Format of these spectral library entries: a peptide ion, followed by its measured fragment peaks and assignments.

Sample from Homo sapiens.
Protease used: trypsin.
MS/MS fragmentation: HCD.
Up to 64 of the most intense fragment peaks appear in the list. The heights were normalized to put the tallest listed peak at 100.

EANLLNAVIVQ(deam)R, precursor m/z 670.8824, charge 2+
183.0760, 8 <b2-18> | 186.1237, 3 | 200.1392, 6 <int NL-28> | 201.0858, 3 <b2> | 201.1235, 6 <int VQ(deam)-28> |
228.1331, 7 <int NL> | 229.1172, 2 <int VQ(deam)> | 229.1546, 12 | 252.0962, 2 | 297.1192, 32 <b3-18> |
297.1529, 3 | 299.1714, 2 <int ANL> | 304.1602, 6 <y2> | 315.1303, 29 <b3> | 315.1660, 5 |
316.1133, 6 | 345.1554, 3 | 359.1924, 3 | 365.1808, 2 | 368.1925, 3 |
372.1855, 3 | 382.2075, 10 | 383.1904, 4 | 386.2032, 2 <y3-17> | 398.2397, 2 <int LNAV> |
400.2196, 7 <a4> | 403.2290, 11 <y3> | 410.2013, 13 <b4-18> | 411.1845, 2 <b4-17> | 428.2117, 14 <b4> |
429.1938, 2 | 448.2550, 3 | 457.2753, 2 <y8^2> | 485.2725, 2 | 496.2758, 4 |
515.2786, 2 | 516.3144, 16 <y4> | 524.2703, 3 <b5-17> | 543.3114, 2 | 614.3989, 3 |
615.3804, 20 <y5> | 628.3562, 2 | 656.3699, 11 | 685.4344, 4 | 686.4174, 20 <y6> |
708.3621, 6 <b7-18> | 743.4285, 4 | 783.4318, 6 <y7-17> | 799.4786, 19 | 800.4618, 100 <y7> |
811.4379, 3 | 856.5131, 10 | 866.4949, 18 | 896.5184, 3 <y8-17> | 912.5666, 10 |
913.5458, 75 <y8> | 924.5159, 2 | 955.5875, 3 | 1026.6235, 13 <y9> | 1126.5254, 3 |
1127.5533, 2 | 1140.6653, 10 <y10> | 1222.6898, 3 | 1307.5341, 2
Chance of being right: 0.99

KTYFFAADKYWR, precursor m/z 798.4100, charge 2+
120.0816, 12 <immonium F> | 120.7503, 5 | 123.4724, 5 | 129.1025, 33 | 136.0761, 14 <immonium Y> |
147.1132, 9 | 175.1201, 20 <y1> | 187.1440, 9 | 247.0358, 7 | 265.1184, 11 |
275.0058, 7 | 295.0135, 15 | 359.2644, 8 | 361.1951, 8 <y2> | 396.4951, 19 |
412.2669, 8 | 422.5169, 9 | 540.2829, 11 <b4> | 587.2762, 13 | 641.3698, 20 |
652.3561, 66 <y4> | 653.3684, 17 | 673.8564, 10 | 674.3415, 14 | 683.8323, 35 <y10^2> |
684.3366, 52 <y10^2 M+1> | 690.8309, 88 | 692.4482, 47 | 697.3586, 35 | 734.3588, 48 <y11^2> |
734.8646, 59 <y11^2 M+1> | 741.8437, 10 | 751.8536, 36 | 758.3926, 11 <b6> | 767.3834, 17 <y5> |
788.9455, 19 | 789.4161, 40 | 789.9015, 100 <precursor-17^2> | 790.3914, 55 | 838.4197, 33 <y6> |
855.5067, 44 | 863.3839, 16 | 909.4628, 41 <y7> | 934.4327, 32 | 935.4241, 30 |
944.4557, 30 <b8> | 948.4870, 17 | 968.5995, 19 | 992.4954, 51 | 1039.6343, 34 |
1056.5275, 56 <y8> | 1089.5914, 15 | 1203.5989, 33 <y9> | 1281.7323, 14 | 1287.5135, 12 |
1366.6688, 35 <y10> | 1367.6506, 16 | 1380.6265, 15 | 1413.6796, 11 | 1467.6908, 14 <y11> |
1468.7094, 16
Chance of being right: 0.99

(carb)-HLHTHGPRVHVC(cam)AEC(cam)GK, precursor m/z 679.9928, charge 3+
146.4690, 6 | 147.1129, 9 <y1> | 153.0772, 16 <a1> | 181.0721, 33 <b1> | 204.1346, 8 <y2> |
210.2852, 9 | 218.5118, 8 | 218.8531, 8 | 223.1560, 44 <int LH-28> | 251.1508, 43 <int LH> |
294.1561, 36 <b2> | 364.1649, 57 <y3> | 386.1947, 15 | 542.2756, 67 | 616.3020, 19 |
622.3427, 11 | 648.8871, 11 | 659.9831, 15 | 665.6560, 100 | 668.6496, 14 |
668.9939, 12 | 674.3200, 56 <precursor-17^3> | 685.3251, 14 <y12^2> | 685.8293, 15 <y12^2 M+1> | 703.3723, 10 |
753.8585, 46 <y13^2> | 804.3814, 53 <y14^2> | 872.9099, 52 <y15^2> | 873.4164, 78 <y15^2 M+1> | 929.4599, 42 <y16^2> |
1013.8657, 14 | 1244.6078, 15 | 1291.4473, 13
Chance of being right: 0.99